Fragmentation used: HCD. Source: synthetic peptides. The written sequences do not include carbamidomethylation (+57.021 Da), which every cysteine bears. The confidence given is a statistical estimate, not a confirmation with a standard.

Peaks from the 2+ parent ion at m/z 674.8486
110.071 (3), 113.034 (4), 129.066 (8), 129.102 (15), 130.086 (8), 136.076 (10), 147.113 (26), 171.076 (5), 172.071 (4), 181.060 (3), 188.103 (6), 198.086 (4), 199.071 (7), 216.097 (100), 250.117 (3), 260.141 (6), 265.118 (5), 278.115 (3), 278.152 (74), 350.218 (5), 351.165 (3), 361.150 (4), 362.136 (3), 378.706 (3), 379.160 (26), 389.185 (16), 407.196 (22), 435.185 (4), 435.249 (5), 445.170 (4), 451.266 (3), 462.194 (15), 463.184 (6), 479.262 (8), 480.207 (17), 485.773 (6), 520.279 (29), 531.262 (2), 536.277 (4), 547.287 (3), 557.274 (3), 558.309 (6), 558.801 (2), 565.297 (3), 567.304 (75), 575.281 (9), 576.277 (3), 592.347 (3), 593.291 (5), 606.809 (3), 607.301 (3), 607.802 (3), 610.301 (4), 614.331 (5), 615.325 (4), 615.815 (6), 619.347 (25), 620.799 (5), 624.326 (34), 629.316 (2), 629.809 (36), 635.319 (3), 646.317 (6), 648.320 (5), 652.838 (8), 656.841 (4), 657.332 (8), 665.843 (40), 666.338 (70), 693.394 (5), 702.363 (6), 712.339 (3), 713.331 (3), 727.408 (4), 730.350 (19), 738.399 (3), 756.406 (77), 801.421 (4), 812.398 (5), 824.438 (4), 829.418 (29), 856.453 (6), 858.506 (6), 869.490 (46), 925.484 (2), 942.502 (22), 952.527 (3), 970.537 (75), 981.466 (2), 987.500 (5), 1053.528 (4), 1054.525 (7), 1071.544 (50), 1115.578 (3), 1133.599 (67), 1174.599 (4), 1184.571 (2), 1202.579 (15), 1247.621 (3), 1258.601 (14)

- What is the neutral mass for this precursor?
  1347.683 Da, where the mass equals 2 times (m/z − 1.00728).

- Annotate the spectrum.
  147.113 y1 +K, 278.152 y2 +M, 407.196 y3 +E, 520.279 y4 +I, 619.347 y5 +V, 756.406 y6 +H, 378.706 y6^2, 869.490 y7 +L, 435.249 y7^2, 970.537 y8 +T, 485.773 y8^2, 1133.599 y9 +Y, 567.304 y9^2, 624.326 y10^2 +N, 216.097 b2 +TN, 379.160 b3 +Y, 480.207 b4 +T, 593.291 b5 +L, 730.350 b6 +H, 829.418 b7 +V, 942.502 b8 +I, 1071.544 b9 +E, 536.277 b9^2, 1202.579 b10 +M, 129.102 y1-H2O, 130.086 y1-NH3, 260.141 y2-H2O, 389.185 y3-H2O, 738.399 y6-H2O, 952.527 y8-H2O, 615.325 y10-H2O^2, 615.815 y10-NH3^2, 198.086 b2-H2O, 199.071 b2-NH3, 361.150 b3-H2O, 362.136 b3-NH3, 462.194 b4-H2O, 463.184 b4-NH3, 575.281 b5-H2O, 712.339 b6-H2O, 713.331 b6-NH3, 812.398 b7-NH3, 925.484 b8-NH3, 1053.528 b9-H2O, 1054.525 b9-NH3, 1184.571 b10-H2O, 188.103 a2, 351.165 a3, 565.297 a5, 801.421 a7, 665.843 parent-H2O^2, 666.338 parent-NH3^2, 250.117 int NY-CO, 265.118 int YT, 278.115 int NY, 350.218 int LHV, 451.266 int TLHV, 479.262 int HVIE, 110.071 H immonium, 136.076 Y immonium

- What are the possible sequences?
  TNYTLHVIEMK (prob. 0.99)

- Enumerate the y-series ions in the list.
  y1, y2, y3, y4, y5, y6, y7, y8, y9 and y10.

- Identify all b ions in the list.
  b2, b3, b4, b5, b6, b7, b8, b9 and b10.

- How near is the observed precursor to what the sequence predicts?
  The m/z calculates to 674.8501, so the error is -2.2 ppm.